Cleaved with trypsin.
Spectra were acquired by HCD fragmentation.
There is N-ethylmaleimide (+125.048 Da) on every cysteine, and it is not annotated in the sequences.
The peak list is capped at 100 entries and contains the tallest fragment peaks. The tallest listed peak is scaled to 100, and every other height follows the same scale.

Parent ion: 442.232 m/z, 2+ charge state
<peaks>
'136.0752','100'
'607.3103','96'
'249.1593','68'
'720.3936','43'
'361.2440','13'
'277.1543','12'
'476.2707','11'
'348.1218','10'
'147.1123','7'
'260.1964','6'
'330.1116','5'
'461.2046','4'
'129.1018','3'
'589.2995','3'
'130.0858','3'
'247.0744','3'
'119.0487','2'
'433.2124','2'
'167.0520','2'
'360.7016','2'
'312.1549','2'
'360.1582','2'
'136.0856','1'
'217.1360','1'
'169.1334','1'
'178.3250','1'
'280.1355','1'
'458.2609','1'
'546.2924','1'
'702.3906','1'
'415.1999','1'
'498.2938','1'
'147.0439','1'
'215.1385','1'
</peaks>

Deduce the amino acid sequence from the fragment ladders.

The precursor ion (m/z 442.232, charge 2+) has a neutral mass of 882.449 Da.

We read the y series from the C-terminus, starting from water plus a proton (19.018):
y1 147.1123: +128.0945 = K
y2 260.1964: +113.0841 = L/I
y3 361.2440: +101.0476 = T
y4 476.2707: +115.0267 = D
y5 607.3103: +131.0396 = M
y6 720.3936: +113.0833 = L/I
Last y -> MH+ (whole peptide): 163.06 = Y

The match is the peptide YLMDTLK. Its calculated mass is 882.452 Da. Caveat: nothing in these steps tells L from I.

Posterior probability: 0.99
Peak labels: 136.0752 [Imm-Y], 607.3103 [y5], 249.1593 [a2], 720.3936 [y6], 361.2440 [y3], 277.1543 [b2], 476.2707 [y4], 348.1218 [int. MDT], 147.1123 [y1], 260.1964 [y2], 330.1116 [int. MDT-H2O], 461.2046 [int. LMDT], 129.1018 [y1-H2O], 589.2995 [y5-H2O], 130.0858 [y1-NH3], 247.0744 [int. MD], 360.7016 [y6++], 360.1582 [int. LMD], 458.2609 [y4-H2O], 702.3906 [y6-H2O], 215.1385 [int. TL]